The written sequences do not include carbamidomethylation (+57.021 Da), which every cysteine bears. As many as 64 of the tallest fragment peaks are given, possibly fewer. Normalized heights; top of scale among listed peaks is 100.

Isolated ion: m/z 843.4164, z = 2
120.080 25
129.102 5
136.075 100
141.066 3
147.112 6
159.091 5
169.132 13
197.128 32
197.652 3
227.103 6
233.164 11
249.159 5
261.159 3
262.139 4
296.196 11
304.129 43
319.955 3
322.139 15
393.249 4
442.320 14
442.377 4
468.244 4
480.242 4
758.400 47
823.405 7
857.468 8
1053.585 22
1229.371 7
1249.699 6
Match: LFTSGEDIEITAFDK
Estimated confidence: 90%
Calculated monoisotopic mass: 1684.8196 Da
Precursor error: -0.8 ppm
Matched intensity: 16%
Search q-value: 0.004
Protein: Ig-like domain-containing protein (HMPREF9195_01375, A0AA87TGB8)
Neutral mass: 1684.818 Da
Stretches of unproven order: L1-F2, T3-I8, E9-T11, A12-F13
Peak annotations:
147.112,y(1)
262.139,y(2)
480.242,y(4)
823.405,y(7)
261.159,b(2)
129.102,y(1)-H2O
233.164,a(2)
120.080,immonium F

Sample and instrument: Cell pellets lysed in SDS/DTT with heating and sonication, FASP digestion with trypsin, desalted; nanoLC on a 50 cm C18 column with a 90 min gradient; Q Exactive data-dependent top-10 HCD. Sample conditions: material: cell pellet. The digestion used trypsin. Recorded on Q Exactive.